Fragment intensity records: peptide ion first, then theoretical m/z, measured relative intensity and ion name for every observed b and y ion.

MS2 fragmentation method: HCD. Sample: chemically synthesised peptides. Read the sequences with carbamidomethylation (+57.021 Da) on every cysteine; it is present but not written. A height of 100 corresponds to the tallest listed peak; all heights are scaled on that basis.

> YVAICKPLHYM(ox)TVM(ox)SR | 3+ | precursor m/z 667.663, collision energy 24
1266.60 3 = y(10); 1082.58 1 = b(9); 1056.46 1 = y(8); 945.52 1 = b(8); 919.46 2 = y(15)++
919.40 3 = y(7); 870.42 100 = b(14)++; 869.93 99 = y(14)++; 834.41 28 = y(13)++; 777.86 51 = y(12)++
756.34 3 = y(6); 735.39 1 = b(6); 697.85 15 = y(11)++; 696.84 1 = b(11)++; 633.80 16 = y(10)++
623.33 2 = b(10)++; 609.30 3 = y(5); 607.29 2 = b(5); 541.79 4 = b(9)++; 528.73 3 = y(8)++
508.25 1 = y(4); 460.20 4 = y(7)++; 447.26 4 = b(4); 334.18 27 = b(3); 263.14 37 = b(2)
175.12 1 = y(1)

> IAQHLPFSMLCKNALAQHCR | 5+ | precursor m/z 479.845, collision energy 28
1025.52 4 = b(9); 969.47 8 = y(8); 916.94 17 = y(15)++; 868.41 16 = y(14)++; 855.43 7 = y(7)
806.41 9 = b(14)++; 794.88 41 = y(13)++; 784.39 13 = y(6); 751.36 16 = y(12)++; 695.01 18 = y(17)+++
685.84 30 = y(11)++; 671.30 42 = y(5); 649.32 19 = y(16)+++; 629.30 49 = y(10)++; 611.63 100 = y(15)+++
600.27 26 = y(4); 579.28 13 = y(14)+++; 563.33 12 = b(5); 530.26 22 = y(13)+++; 514.26 3 = b(13)+++
501.24 10 = y(12)+++; 485.24 19 = y(8)++; 472.21 39 = y(3); 457.56 11 = y(11)+++; 450.25 60 = b(4)
428.22 9 = y(7)++; 419.87 10 = y(10)+++; 392.70 7 = y(6)++; 366.53 4 = y(9)+++; 336.16 14 = y(5)++
335.15 15 = y(2); 313.19 4 = b(3); 282.17 7 = b(5)++; 236.61 12 = y(3)++; 225.63 6 = b(4)++
185.13 19 = b(2); 175.12 11 = y(1)

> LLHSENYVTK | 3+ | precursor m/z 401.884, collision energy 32
857.42 6 = b(7); 840.41 17 = y(7); 753.38 3 = y(6); 694.35 20 = b(6); 624.34 5 = y(5)
580.31 13 = b(5); 545.78 3 = y(9)++; 529.27 1 = b(9)++; 510.29 17 = y(4); 489.24 19 = y(8)++
451.27 8 = b(4); 364.23 24 = b(3); 347.68 3 = b(6)++; 347.23 42 = y(3); 290.66 1 = b(5)++
255.65 4 = y(4)++; 248.16 100 = y(2); 227.18 1 = b(2); 174.12 1 = y(3)++; 147.11 50 = y(1)

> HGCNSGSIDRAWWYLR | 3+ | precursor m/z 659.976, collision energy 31
928.36 4 = b(9); 920.93 100 = y(15)++; 902.40 4 = b(15)++; 894.46 5 = y(6); 892.42 37 = y(14)++
845.86 8 = b(14)++; 812.40 12 = y(13)++; 764.33 5 = b(13)++; 755.38 8 = y(12)++; 711.87 5 = y(11)++
671.29 2 = b(12)++; 637.35 5 = y(4); 583.30 1 = y(8)++; 556.19 1 = b(5); 542.73 4 = b(10)++
525.79 18 = y(7)++; 451.27 2 = y(3); 355.12 3 = b(3); 195.09 28 = b(2); 175.12 15 = y(1)